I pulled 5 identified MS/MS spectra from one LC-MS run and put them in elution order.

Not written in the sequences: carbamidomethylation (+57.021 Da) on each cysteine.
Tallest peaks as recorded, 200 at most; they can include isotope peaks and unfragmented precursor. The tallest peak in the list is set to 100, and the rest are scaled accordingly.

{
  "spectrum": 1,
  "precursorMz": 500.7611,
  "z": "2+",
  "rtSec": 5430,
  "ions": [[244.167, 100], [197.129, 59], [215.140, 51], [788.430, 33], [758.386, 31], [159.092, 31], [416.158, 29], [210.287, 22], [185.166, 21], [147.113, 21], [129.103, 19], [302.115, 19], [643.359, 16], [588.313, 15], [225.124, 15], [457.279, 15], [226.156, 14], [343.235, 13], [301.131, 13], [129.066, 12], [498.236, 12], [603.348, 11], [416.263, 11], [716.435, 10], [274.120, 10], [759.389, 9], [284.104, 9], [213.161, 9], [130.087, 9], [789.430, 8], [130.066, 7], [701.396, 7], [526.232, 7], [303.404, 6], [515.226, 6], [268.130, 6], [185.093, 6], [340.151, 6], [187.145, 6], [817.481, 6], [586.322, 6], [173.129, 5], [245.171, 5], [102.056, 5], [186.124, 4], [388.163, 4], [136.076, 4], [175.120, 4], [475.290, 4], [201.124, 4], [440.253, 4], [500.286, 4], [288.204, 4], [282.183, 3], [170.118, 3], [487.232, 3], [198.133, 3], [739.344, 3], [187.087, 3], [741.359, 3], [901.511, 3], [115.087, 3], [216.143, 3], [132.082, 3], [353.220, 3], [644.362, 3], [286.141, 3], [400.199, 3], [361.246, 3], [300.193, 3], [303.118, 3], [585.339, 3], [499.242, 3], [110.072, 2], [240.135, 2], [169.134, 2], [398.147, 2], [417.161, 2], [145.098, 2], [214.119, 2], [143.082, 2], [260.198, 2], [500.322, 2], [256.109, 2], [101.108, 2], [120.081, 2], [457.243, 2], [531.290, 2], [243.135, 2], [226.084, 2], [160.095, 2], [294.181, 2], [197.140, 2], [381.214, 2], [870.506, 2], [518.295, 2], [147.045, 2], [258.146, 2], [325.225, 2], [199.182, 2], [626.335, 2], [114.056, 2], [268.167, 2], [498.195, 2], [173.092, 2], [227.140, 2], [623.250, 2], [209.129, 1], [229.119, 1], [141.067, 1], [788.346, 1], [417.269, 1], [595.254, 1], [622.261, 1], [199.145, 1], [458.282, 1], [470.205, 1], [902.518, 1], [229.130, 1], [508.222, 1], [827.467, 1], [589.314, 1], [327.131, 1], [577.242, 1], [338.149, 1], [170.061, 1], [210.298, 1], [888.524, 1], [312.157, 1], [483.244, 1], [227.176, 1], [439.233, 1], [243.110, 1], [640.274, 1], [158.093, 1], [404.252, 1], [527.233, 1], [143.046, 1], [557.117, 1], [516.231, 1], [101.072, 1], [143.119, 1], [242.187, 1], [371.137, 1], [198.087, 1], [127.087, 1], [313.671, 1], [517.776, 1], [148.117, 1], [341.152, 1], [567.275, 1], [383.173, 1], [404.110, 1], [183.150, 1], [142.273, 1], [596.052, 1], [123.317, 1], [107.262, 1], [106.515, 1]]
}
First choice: EIDWNVPK - firm
Calculated monoisotopic mass: 999.5025 Da; Share of listed intensity explained: 47%; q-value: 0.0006; From protein: Cytochrome c oxidase assembly factor 7 homolog (Coa7, Q9W5N0); Protein positions: 123-130
Ions assigned:
Imm-K: 101.108
a1: 102.056
y1-H2O: 129.103
y1-NH3: 130.087
y1: 147.113
y1 isotope: 148.117
Imm-W: 159.092
Imm-W isotope: 160.095
a2: 215.140
a2 isotope: 216.143
b2-H2O: 225.124
y2-H2O: 226.156
y2-NH3: 227.140
b2: 243.135
y2: 244.167
y2 isotope: 245.171
y5-NH3++: 313.671
y3-H2O: 325.225
b3-H2O: 340.151
b3-H2O isotope: 341.152
y3: 343.235
int. WNV: 400.199
int. DWN: 416.158
int. DWN isotope: 417.161
y4-NH3: 440.253
y4: 457.279
y4 isotope: 458.282
int. DWNV: 515.226
int. DWNV isotope: 516.231
b4-H2O: 526.232
b4-H2O isotope: 527.233
y5-NH3: 626.335
b5-H2O: 640.274
y5: 643.359
y5 isotope: 644.362
b6-H2O: 739.344
y6-NH3: 741.359
y6: 758.386
y6 isotope: 759.389

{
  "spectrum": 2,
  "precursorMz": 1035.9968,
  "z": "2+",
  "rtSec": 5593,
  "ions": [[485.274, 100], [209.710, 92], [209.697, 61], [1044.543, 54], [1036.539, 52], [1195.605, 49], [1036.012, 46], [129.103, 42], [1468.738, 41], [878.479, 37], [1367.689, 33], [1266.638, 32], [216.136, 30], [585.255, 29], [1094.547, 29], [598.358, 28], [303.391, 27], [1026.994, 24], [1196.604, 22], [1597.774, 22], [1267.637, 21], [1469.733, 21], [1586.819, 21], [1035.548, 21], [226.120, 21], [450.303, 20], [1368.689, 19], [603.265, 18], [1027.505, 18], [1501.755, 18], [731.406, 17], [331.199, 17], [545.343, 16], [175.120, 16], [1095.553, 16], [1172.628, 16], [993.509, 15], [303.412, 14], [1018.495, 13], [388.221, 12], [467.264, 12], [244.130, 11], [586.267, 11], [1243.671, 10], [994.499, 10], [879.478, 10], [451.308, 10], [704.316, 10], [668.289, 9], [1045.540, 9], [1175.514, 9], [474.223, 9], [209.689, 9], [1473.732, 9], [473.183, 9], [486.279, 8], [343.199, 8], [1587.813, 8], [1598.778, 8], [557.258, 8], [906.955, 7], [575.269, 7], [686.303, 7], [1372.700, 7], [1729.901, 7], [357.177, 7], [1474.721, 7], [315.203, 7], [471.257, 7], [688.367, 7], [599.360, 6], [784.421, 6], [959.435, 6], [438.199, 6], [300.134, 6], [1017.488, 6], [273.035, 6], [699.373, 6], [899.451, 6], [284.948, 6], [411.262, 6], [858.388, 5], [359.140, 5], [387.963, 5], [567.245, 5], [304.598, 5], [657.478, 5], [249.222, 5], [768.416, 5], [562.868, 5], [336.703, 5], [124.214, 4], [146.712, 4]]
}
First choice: EESKETTATTDFGEGSLLR - firm
Calculated monoisotopic mass: 2069.9753 Da; Share of listed intensity explained: 35%; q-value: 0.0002; From protein: Heat shock protein 75 kDa, mitochondrial (Trap1, A1Z6L9); Protein positions: 545-563
Ions assigned:
y1: 175.120
b4: 474.223
y5: 545.343
a5: 575.269
b5-H2O: 585.255
b5: 603.265
b6-H2O: 686.303
b6: 704.316
y7: 731.406
b8-H2O: 858.388
y8: 878.479
y8 isotope: 879.478
y17++: 906.955
b9-H2O: 959.435
y9: 993.509
precursor-H2O++: 1026.994
y10: 1094.547
y10 isotope: 1095.553
b11-H2O: 1175.514
y11: 1195.605
y11 isotope: 1196.604
y12: 1266.638
y12 isotope: 1267.637
y13: 1367.689
y13 isotope: 1368.689
y14: 1468.738
y14 isotope: 1469.733
y15: 1597.774
y15 isotope: 1598.778

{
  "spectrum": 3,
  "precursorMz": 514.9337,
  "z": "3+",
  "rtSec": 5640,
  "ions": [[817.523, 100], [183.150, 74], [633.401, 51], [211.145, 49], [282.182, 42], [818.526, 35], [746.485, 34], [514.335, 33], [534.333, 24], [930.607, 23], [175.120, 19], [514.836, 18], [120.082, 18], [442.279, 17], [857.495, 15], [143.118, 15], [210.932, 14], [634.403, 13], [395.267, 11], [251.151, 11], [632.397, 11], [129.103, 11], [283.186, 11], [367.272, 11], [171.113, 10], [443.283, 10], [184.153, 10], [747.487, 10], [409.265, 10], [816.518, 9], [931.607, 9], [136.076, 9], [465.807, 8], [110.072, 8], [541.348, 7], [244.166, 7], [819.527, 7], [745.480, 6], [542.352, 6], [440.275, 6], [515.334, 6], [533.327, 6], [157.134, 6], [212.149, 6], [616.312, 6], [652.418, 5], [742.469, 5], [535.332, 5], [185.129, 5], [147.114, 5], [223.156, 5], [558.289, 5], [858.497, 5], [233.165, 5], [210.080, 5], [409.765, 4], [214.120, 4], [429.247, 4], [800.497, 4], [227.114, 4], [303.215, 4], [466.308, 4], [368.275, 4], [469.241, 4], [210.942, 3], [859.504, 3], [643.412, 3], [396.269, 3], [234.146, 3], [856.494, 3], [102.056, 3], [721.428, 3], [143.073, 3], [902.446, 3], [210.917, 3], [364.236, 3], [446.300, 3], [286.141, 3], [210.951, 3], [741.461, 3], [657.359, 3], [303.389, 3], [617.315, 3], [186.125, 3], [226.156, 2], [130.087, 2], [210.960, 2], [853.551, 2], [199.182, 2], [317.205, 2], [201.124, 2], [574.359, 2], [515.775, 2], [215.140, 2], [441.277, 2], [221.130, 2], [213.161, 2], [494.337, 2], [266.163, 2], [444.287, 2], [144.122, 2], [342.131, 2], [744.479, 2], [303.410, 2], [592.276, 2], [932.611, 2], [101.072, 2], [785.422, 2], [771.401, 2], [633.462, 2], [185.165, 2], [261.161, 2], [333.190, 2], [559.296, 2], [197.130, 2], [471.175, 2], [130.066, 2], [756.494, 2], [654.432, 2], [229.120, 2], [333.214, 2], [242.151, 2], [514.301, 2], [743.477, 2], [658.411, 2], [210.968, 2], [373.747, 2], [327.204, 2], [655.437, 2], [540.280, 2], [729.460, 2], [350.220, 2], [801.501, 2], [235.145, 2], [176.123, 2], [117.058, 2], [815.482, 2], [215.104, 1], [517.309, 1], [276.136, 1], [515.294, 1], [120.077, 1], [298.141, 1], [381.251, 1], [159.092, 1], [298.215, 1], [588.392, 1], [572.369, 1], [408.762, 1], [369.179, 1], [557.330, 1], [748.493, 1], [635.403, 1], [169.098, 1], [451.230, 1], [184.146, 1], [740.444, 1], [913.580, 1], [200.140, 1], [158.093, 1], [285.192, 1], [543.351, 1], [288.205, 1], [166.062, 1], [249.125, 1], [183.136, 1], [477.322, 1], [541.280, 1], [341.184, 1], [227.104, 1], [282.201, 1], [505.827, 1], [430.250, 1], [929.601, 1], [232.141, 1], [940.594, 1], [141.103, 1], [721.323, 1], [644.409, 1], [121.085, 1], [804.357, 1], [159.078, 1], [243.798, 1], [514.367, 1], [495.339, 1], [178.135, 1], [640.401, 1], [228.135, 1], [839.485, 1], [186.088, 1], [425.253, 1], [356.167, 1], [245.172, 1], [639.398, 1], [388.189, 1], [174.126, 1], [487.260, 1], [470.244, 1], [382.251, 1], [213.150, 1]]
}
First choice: HLPEDETFQLVSK - good
Calculated monoisotopic mass: 1541.7726 Da; Share of listed intensity explained: 8%; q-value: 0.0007
Ions assigned:
Imm-Q: 101.072
Imm-E: 102.056
Imm-H: 110.072
Imm-F: 120.082
Imm-F isotope: 121.085
y1-H2O: 129.103
y1-NH3: 130.087
y1: 147.114
y4-NH3++: 215.140
a2: 223.156
y2: 234.146
b2: 251.151
y3: 333.214
y4: 446.300
y5-NH3: 557.330
y5: 574.359
b5: 592.276
b6: 721.323
y6: 721.428
b7-H2O: 804.357
Likely interfering peptide: AVDSLVPIGR (2+), giving b2 171.113, y1 175.120, y2 232.141, b3 286.141, y4 442.279, y5 541.348, y6 654.432, y7 741.461, y8 856.494

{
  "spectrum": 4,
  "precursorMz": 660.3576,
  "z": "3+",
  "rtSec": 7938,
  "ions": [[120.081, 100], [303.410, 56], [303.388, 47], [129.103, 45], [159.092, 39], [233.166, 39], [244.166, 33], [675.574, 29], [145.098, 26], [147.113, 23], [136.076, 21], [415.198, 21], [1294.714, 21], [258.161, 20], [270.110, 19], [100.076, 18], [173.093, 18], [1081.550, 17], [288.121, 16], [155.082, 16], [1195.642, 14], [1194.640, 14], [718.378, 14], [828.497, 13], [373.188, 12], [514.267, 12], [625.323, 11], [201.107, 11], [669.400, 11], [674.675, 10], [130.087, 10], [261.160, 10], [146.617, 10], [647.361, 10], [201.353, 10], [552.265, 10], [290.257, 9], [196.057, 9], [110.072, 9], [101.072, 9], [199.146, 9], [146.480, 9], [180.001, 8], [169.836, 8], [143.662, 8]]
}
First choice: ATDLWVVIDNKVYDVTK - good
Calculated monoisotopic mass: 1978.0411 Da; Share of listed intensity explained: 38%; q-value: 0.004
Ions assigned:
y1-H2O: 129.103
y1-NH3: 130.087
Imm-Y: 136.076
a2: 145.098
y1: 147.113
b2-H2O: 155.082
Imm-W: 159.092
b2: 173.093
b3-H2O: 270.110
b3: 288.121
int. DLW: 415.198
int. DLWV: 514.267
y5: 625.323
y11++: 647.361
y9: 1081.550
y10: 1194.640
y10 isotope: 1195.642

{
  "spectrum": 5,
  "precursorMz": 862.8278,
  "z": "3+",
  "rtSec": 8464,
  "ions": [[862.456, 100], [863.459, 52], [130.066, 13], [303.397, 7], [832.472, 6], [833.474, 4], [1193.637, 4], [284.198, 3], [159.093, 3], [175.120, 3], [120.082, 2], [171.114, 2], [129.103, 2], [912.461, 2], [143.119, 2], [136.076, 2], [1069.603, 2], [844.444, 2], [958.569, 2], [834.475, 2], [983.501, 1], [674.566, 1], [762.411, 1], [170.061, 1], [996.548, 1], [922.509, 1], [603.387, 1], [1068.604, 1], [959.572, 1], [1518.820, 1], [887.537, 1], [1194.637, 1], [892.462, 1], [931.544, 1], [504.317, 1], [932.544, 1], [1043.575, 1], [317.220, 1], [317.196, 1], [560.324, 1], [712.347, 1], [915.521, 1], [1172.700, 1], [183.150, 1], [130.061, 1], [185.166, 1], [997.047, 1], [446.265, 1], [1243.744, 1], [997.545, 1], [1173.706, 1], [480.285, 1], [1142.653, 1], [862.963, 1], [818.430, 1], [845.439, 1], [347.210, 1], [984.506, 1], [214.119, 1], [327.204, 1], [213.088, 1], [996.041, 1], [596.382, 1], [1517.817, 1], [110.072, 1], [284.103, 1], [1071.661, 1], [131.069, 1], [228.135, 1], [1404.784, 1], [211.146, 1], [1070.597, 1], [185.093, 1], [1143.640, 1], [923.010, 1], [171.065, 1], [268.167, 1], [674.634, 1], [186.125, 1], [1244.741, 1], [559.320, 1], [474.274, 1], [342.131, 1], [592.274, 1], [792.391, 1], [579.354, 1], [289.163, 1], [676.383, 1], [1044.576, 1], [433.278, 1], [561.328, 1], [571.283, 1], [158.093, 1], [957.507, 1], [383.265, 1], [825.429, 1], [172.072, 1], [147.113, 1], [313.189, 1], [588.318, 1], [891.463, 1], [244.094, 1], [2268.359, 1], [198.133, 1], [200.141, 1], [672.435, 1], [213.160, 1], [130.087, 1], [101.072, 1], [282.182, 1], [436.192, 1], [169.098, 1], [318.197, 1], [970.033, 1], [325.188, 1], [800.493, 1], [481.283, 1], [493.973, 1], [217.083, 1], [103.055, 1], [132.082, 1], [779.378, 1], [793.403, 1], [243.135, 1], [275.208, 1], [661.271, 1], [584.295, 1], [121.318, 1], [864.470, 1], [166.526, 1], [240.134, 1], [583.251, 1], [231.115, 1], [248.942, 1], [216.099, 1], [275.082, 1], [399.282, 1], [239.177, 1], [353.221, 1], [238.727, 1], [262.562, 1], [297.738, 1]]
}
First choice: GILVNVFGGIVNCATIANGIVAASKK - firm
Calculated monoisotopic mass: 2585.4363 Da; Share of listed intensity explained: 12%; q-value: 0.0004
Ions assigned:
Imm-F: 120.082
y1-H2O: 129.103
y1-NH3: 130.087
a2: 143.119
y1: 147.113
b2: 171.114
int. GGI: 228.135
y2: 275.208
b3: 284.198
int. VNV: 313.189
int. LVN: 327.204
b4: 383.265
y4: 433.278
b5-NH3: 480.285
y5: 504.317
b6-NH3: 579.354
b6: 596.382
y6: 603.387
y9: 887.537
y19++: 922.509
y19++ isotope: 923.010
y10: 958.569
y10 isotope: 959.572
y20++: 996.041
y20++ isotope: 996.548
y20++ 2nd isotope: 997.047
y20++ 3rd isotope: 997.545
y11: 1071.661
y12: 1172.700
y12 isotope: 1173.706
y13: 1243.744
y13 isotope: 1244.741
y15: 1517.817
y15 isotope: 1518.820

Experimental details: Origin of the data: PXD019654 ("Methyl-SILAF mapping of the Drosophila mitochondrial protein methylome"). Biological source: Drosophila melanogaster. The digest was prepared with trypsin. Spectra were acquired by HCD fragmentation.